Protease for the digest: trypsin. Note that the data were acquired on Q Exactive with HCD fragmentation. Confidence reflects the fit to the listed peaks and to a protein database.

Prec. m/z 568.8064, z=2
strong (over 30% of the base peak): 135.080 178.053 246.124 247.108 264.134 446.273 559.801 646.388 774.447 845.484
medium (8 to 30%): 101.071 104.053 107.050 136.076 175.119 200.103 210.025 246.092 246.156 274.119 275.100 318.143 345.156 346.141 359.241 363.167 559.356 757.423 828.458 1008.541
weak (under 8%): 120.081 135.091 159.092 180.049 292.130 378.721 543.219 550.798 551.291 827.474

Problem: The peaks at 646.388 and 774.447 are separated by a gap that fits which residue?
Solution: The residue mass of glutamine (Q) is 128.059, which matches the gap of 128.059.

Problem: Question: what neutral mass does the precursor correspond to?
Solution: A neutral mass of 1135.598 Da follows from (m/z − 1.00728) × 2.

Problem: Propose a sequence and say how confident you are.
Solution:
  QYAQSLSLAR (high)

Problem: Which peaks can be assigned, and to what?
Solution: y8 at 845.48; y6 at 646.39; p-H2O²⁺ at 559.80; y7 at 774.45; y4 at 446.27; a2 at 264.13; y5 at 559.36; y7-NH3 at 757.42; Imm-Y at 136.08; b2-H2O at 274.12; a1 at 101.07; y1 at 175.12; b3 at 363.17; internal AQ at 200.10; y9 at 1008.54; b2-NH3 at 275.10; b3-NH3 at 346.14; b3-H2O at 345.16; y3 at 359.24; y8-NH3 at 828.46; y2 at 246.16; y7-H2O²⁺ at 378.72; b2 at 292.13; y8-H2O at 827.47

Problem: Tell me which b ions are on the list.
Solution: b2 and b3.

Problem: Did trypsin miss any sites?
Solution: Zero missed sites.

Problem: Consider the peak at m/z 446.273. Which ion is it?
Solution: You are looking at y4 at m/z 446.273, which corresponds to the last 4 residues (SLAR), charge 1+.